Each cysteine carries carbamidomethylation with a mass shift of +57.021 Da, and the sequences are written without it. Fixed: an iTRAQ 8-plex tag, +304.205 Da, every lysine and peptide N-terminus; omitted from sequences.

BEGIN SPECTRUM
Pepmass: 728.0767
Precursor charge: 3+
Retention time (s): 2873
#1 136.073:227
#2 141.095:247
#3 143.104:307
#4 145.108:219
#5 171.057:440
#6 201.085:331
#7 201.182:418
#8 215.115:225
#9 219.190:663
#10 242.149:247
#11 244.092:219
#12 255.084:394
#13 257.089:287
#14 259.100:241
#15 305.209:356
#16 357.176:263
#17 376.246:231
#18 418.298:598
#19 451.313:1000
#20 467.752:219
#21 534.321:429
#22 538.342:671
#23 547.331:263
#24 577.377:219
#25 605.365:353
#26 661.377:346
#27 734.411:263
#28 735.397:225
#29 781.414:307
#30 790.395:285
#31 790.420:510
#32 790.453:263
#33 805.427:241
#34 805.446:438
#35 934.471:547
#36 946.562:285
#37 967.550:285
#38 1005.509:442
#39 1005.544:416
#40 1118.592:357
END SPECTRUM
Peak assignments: y1 +K = 451.313 | y2 +S = 538.342 | b3 +SAA = 534.321 | b4 +A = 605.365 | b5 +E = 734.411 | b6 +A = 805.427 | b7 +E = 934.471 | b8 +A = 1005.509 | b9 +I = 1118.592 | y6-NH3++ = 467.752 | internal-LQD = 357.176 | intact tag = 305.209
Proposed peptide: SAAAEAEAILQDAVSK
Confidence: 99%
Calculated mass: 2181.2102 Da | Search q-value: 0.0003 | Observed mass: 2181.208 Da

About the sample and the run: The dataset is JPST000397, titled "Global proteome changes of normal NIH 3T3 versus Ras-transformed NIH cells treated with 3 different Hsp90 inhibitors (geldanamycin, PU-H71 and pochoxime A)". Species of origin: Mus musculus. Sample details: material: cultured fibroblast cells; time: 24 h treatment; medium: DMEM with 10% fetal bovine serum; mixed in run: normal NIH-3T3 and Ras-transformed NIH-3T3 cells treated with vehicle (DMSO), geldanamycin, PU-H71 or pochoxime A. The protein sample was treated with trypsin for digestion. Instrument used: TripleTOF 5600.